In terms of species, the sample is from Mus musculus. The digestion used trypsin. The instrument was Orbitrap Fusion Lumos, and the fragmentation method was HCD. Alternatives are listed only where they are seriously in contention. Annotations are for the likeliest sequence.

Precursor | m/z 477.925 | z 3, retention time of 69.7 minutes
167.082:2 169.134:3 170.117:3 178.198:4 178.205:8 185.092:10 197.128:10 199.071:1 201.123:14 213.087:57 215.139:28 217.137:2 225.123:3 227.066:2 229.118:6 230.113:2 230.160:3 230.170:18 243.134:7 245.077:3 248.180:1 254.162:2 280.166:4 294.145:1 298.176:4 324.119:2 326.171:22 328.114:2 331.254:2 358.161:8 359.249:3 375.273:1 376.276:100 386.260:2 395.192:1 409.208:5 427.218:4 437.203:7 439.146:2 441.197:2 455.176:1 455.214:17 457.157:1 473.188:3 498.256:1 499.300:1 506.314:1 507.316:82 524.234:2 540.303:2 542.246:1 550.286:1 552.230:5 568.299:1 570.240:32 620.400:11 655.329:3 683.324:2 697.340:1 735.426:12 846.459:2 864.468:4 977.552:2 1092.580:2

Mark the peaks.
376.276: y1+
507.316: y2+
213.087: int PD
570.240: int PDLED
215.139: a2+
326.171: int LPD
230.170: tag ion
455.214: b4+
201.123: int DL-CO
735.426: y4+
620.400: y3+
185.092: int PD-CO
358.161: int DLE
243.134: b2+
437.203: b4-H2O+
229.118: int DL
864.468: y5+
427.218: a4+
245.077: int ED
359.249: y1-NH3+
473.188: int DLED
225.123: b2-H2O+
977.552: y6+
227.066: int ED-H2O
1092.580: y7+
254.162: y2++
540.303: a5+
846.459: y5-H2O+
683.324: int PDLEDL
550.286: b5-H2O+
697.340: b6+
568.299: b5+

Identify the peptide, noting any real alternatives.
1. ELPDLEDLMK(+229.16) (prob. 99%)

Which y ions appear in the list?
y1, y2, y3, y4, y5, y6 and y7.

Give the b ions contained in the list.
b2, b4, b5 and b6.